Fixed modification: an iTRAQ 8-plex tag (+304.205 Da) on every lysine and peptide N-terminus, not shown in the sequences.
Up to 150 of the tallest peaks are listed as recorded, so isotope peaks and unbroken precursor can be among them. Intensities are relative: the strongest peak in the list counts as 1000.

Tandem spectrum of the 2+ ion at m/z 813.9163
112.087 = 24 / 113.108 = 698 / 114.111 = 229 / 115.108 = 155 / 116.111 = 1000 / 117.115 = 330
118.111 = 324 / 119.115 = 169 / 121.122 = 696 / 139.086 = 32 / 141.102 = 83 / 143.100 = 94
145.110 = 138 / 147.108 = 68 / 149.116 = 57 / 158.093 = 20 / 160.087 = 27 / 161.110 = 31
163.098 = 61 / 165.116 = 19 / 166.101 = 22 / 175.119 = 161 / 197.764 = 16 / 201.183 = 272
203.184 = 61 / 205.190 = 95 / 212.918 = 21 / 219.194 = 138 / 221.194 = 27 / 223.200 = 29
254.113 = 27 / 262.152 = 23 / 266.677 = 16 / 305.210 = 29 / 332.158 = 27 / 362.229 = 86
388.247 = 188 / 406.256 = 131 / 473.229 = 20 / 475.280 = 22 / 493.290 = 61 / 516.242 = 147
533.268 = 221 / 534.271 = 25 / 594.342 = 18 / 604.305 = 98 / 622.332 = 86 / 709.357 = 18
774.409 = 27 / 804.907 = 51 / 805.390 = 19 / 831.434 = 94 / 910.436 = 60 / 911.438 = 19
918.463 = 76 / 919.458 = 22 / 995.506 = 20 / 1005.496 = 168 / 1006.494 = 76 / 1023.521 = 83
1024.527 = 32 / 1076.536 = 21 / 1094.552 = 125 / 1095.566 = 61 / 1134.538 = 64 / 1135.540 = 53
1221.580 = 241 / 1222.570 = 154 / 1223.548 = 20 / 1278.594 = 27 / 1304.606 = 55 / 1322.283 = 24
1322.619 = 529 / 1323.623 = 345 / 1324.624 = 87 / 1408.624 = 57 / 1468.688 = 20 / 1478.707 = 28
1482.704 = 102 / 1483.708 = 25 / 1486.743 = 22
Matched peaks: 112.087 (imm R-NH3); 113.108 (reporter ion); 114.111 (reporter ion); 115.108 (reporter ion); 116.111 (reporter ion); 117.115 (reporter ion); 118.111 (reporter ion); 119.115 (reporter ion); 121.122 (reporter ion); 158.093 (y1-NH3); 175.119 (y1); 262.152 (y2); 305.210 (intact tag); 332.158 (y3-NH3); 406.256 (b1); 475.280 (b2-H2O); 493.290 (b2); 516.242 (y5-NH3); 533.268 (y5); 534.271 (y5 13C); 594.342 (a3); 604.305 (y6); 622.332 (b3); 709.357 (b4); 774.409 (y8); 804.907 (parent-H2O 2+); 805.390 (parent-NH3 2+); 831.434 (y9); 910.436 (b7); 911.438 (b7 13C); 918.463 (y10); 1005.496 (y11); 1006.494 (y11 13C); 1023.521 (b8); 1024.527 (b8 13C); 1076.536 (b9-H2O); 1094.552 (b9); 1134.538 (y12); 1135.540 (y12 13C); 1221.580 (y13)
Sequences that fit:
* TSESSGGLAPSSSR, 99%
Modified residues: only the fixed ones; Formula: C58[13C]7H111N20[15N]O27; Error: +1.0 ppm; Share of listed intensity explained: 65%; Observed mass: 1625.818 Da; Order taken from the database: P10-S12

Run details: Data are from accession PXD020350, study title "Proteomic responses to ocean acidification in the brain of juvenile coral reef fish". Sample species: Acanthochromis polyacanthus. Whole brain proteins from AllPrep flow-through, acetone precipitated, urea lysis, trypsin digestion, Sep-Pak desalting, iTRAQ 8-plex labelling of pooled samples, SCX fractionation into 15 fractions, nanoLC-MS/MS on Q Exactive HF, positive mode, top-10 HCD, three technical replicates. Sample conditions: material: whole brain; time: juvenile, 5 weeks old; extract: protein, tryptic peptides, SCX fractionated; mixed channels: control and elevated CO2 (short-term, long-term, inter-generational) for sensitive and tolerant parental phenotypes. Cleaved with trypsin. MS used: Q Exactive HF.